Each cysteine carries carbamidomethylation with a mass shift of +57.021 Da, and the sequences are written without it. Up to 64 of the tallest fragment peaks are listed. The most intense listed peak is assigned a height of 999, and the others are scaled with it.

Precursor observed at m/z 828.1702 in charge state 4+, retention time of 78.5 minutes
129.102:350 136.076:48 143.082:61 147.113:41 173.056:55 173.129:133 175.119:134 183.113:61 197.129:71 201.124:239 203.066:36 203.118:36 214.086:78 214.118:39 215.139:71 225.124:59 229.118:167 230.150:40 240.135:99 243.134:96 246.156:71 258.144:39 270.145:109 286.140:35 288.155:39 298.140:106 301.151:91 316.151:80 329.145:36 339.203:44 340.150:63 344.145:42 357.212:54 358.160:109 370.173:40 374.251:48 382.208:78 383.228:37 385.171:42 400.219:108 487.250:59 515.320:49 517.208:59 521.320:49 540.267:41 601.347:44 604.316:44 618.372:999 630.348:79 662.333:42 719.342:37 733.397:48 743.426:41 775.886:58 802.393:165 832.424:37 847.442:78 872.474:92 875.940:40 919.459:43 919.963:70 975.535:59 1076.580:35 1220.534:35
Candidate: (carb)-EKVSSIDLEIDSLSSLLDDMTKNDPFKAR
Confidence in the match: 99%
Other contenders: -
Elemental formula: C141H233N37O52S | Monoisotopic mass: 3308.6446 Da | Error: +2.1 ppm | Backbone bonds with an ion: 20 of 28 | Source protein: Zyxin (ZYX, Q15942) | Observed mass: 3308.652 Da | Order not shown by the fragments: S5-D7, L8-L13
Peaks accounted for:
y1 +R 175.119
y2 +A 246.156
y3 +K 374.251
y4 +F 521.320
y5 +P 618.372
y6 +D 733.397
y7 +N 847.442
y8 +K 975.535
y9 +T 1076.580
y10²⁺ +M 604.316
y12²⁺ +DD 719.342
y13²⁺ +L 775.886
y14²⁺ +L 832.424
y15²⁺ +S 875.940
y16²⁺ +S 919.459
b1 +(carb)-E 173.056
b2 +K 301.151
b3 +V 400.219
b4 +S 487.250
b7 +SID 802.393
y5-NH3 601.347
b3-H2O 382.208
int. SI-CO 173.129
int. SI-H2O 183.113
int. SI 201.124
int. DS 203.066
int. LE-CO 215.139
int. LE-H2O 225.124
int. ID 229.118
int. TK 230.150
int. LE 243.134
int. SSI-H2O 270.145
int. SSI 288.155
int. SID-H2O 298.140
int. SID 316.151
int. DLE-H2O 340.150
int. LDD 344.145
int. DLE 358.160
y16²⁺ iso1 919.963

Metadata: Sample from Homo sapiens. Recorded for this sample: clinical group: histologically normal; time: fetal; material: testis; extract: basic reversed-phase peptide fractionation; method: basic reversed-phase fractionation, LTQ Orbitrap Elite; fraction: 13. Digestion was done with trypsin. The spectra were recorded with HCD fragmentation.